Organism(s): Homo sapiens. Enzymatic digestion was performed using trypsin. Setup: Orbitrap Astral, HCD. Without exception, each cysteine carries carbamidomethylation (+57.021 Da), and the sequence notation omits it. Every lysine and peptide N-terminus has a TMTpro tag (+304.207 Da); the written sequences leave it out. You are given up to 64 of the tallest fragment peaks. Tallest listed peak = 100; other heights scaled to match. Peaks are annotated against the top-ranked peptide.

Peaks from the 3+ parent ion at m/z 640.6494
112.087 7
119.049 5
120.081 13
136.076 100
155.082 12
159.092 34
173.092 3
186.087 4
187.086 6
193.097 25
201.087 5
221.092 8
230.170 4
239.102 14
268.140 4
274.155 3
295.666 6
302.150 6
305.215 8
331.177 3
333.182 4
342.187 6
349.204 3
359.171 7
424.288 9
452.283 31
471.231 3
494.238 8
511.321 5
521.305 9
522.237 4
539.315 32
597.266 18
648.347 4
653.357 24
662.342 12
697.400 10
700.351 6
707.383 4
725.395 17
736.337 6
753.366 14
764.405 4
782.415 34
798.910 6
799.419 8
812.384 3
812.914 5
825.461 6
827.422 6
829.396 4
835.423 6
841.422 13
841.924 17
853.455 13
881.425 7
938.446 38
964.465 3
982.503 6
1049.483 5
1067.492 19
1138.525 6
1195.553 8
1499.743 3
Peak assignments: immonium Y = 136.076 | y_9+ = 938.446 | immonium W = 159.092 | b_4+ = 782.415 | b_2+ = 539.315 | b_1+ = 452.283 | y_10+ = 1067.492 | y_6+ = 597.266 | b_13++ 13C = 841.924 | b_3+ = 725.395 | y_7+ = 753.366 | y_2+ = 239.102 | immonium F = 120.081 | b_13++ = 841.422 | b_5+ = 853.455 | b_9++ = 662.342 | internal-PG = 155.082 | a_3+ = 697.400 | a_1+ = 424.288 | b_2-H2O+ = 521.305 | y_12+ = 1195.553 | whole tag = 305.215 | y_2-H2O+ = 221.092 | immonium R-NH3 = 112.087 | y_8+ = 881.425 | internal-PGFG = 359.171 | internal-PGF = 302.150 | y_11+ = 1138.525 | a_5+ = 825.461 | b_6+ = 982.503 | internal-GQR = 342.187 | y_7-NH3+ = 736.337 | internal-AE = 201.087 | b_12++ = 812.914 | a_2+ = 511.321 | y_10-H2O+ = 1049.483 | internal-GQ = 186.087 | b_4-H2O+ = 764.405 | b_3-H2O+ = 707.383 | internal-PGFGY = 522.237 | internal-AE-CO = 173.092 | internal-EGQR = 471.231
Best hit: FSWGAEGQRPGFGYG
Reliability: firm, 99%
Other contenders: -
Precursor error: -1.2 ppm; Explained intensity: 80%; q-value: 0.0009; Source protein: Myelin basic protein (MBP, P02686); Residues whose order the peaks leave open: P10-F12, Y14-G15